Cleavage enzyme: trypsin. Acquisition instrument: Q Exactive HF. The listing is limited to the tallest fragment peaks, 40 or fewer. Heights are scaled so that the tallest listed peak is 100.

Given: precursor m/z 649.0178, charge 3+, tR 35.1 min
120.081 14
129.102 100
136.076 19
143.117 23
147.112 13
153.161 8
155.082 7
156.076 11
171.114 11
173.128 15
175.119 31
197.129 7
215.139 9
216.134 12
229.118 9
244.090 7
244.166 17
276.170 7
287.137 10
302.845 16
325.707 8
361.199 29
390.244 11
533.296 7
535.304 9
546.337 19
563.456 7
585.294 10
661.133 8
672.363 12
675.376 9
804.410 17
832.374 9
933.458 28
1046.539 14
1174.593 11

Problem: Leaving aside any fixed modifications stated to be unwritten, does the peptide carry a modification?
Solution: Negative.

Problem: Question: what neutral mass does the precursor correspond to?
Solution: With 1.00728 as the proton mass, (m/z − 1.00728) × 3 = 1944.032 Da.

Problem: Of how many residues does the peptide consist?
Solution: It has 18 residues.

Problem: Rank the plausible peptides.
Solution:
1. AVSKSQAVQLEEEGVSKR [very high, 99%]

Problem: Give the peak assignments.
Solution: 143.117 [a2+] | 171.114 [b2+] | 175.119 [y1+] | 390.244 [y3+] | 546.337 [y5+] | 672.363 [b7+] | 675.376 [y6+] | 804.410 [y7+] | 933.458 [y8+] | 1046.539 [y9+] | 1174.593 [y10+]

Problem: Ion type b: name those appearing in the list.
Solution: b2 and b7.

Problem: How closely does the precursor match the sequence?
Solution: A theoretical m/z of 649.0165 puts the error at +2.0 ppm.

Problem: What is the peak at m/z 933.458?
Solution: m/z 933.458 is due to y8+, that is, the last 8 residues (EEEGVSKR), charge 1+.

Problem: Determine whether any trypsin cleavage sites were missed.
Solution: Cleavage was missed after K4 and K17, for a total of 2.